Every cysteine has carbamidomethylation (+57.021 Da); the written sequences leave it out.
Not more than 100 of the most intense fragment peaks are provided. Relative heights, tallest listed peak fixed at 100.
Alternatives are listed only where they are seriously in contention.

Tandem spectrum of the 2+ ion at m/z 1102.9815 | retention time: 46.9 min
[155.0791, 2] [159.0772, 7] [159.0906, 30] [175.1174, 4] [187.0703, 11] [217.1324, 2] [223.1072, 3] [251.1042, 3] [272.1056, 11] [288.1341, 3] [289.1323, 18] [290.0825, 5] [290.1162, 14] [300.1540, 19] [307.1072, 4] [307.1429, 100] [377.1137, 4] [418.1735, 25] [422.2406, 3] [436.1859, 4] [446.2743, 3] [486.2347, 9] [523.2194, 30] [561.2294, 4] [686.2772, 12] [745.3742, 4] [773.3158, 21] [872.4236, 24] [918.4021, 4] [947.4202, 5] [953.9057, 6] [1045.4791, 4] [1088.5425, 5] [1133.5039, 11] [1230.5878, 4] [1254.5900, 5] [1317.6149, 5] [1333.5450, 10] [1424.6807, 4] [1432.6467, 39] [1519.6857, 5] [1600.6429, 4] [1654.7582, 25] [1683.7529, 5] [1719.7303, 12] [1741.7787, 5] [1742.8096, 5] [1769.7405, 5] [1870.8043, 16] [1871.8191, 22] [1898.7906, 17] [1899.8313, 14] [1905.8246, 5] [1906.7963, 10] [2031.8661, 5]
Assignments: 307.14 [y2 +CK], 436.19 [y3 +E], 523.22 [y4 +S], 686.28 [y5 +Y], 773.32 [y6 +S], 1333.55 [y11], 1719.73 [y14 +TER], 1905.82 [y15 +W], 1045.48 [y17^2 +AI], 187.07 [b2 +DA], 300.15 [b3 +I], 486.23 [b4 +W], 872.42 [b7 +TER], 1230.59 [b10 +PFN], 1317.61 [b11 +S], 1432.65 [b12 +D], 1519.69 [b13 +S], 1898.79 [b16 +YSE], 289.13 [y2-H2O], 290.12 [y2-NH3], 418.17 [y3-H2O], 1600.64 [y13-H2O], 159.08 [a2], 223.11 [int SY-CO], 251.10 [int SY], 288.13 [int WT], 290.08 [int EC], 377.11 [int SEC], 561.23 [int PFNSD], 159.09 [W immonium]
Ranking:
#1 DAIWTERPFNSDSYSECK - 99%
Mods: only the fixed ones
Formula: C95H137N25O34S
Bonds covered: 12 of 17
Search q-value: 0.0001
Protein's organism: Homo sapiens
Order taken from the database: T5-R7, P8-N10, C17-K18

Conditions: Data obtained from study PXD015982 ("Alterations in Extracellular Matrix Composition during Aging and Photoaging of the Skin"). The sample was prepared from Homo sapiens. Recorded for this sample: material: skin, inner arm (sun-protected); extract: cellular fraction (NaCl/CHAPS). Enzymatic digestion was performed using trypsin. Mass spectrometer: LTQ Orbitrap Velos.